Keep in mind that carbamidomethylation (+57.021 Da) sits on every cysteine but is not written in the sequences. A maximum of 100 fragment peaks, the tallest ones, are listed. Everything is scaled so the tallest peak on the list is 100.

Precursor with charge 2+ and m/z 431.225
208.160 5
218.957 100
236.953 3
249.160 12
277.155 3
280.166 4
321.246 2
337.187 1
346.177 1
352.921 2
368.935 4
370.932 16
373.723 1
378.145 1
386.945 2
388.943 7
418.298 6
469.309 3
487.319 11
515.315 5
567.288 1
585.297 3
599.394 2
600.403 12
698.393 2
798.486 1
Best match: YLS(ph)PLGK(+4) (0.99)
PTMs: phosphorylation on S3 and a SILAC label on K7; Calculated mass: 860.4347 Da; Share of listed intensity explained: 28%; Bonds covered: 4 of 6; Source protein: ATPase family AAA domain-containing protein 5 (ATAD5, Q96QE3); Protein positions: 42-48; Protein's organism: Homo sapiens
Fragment annotation:
208.160 → y2
249.160 → a2
277.155 → b2
321.246 → y3
346.177 → b3-98
378.145 → int(LS(ph)P)
418.298 → y4
487.319 → y5-98
567.288 → y5-18
585.297 → y5
600.403 → y6-98

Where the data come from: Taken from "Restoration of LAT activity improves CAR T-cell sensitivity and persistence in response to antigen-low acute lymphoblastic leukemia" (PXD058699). Species of origin: Homo sapiens. Protein cleavage by trypsin. Run on Q Exactive HF-X, fragmented with HCD.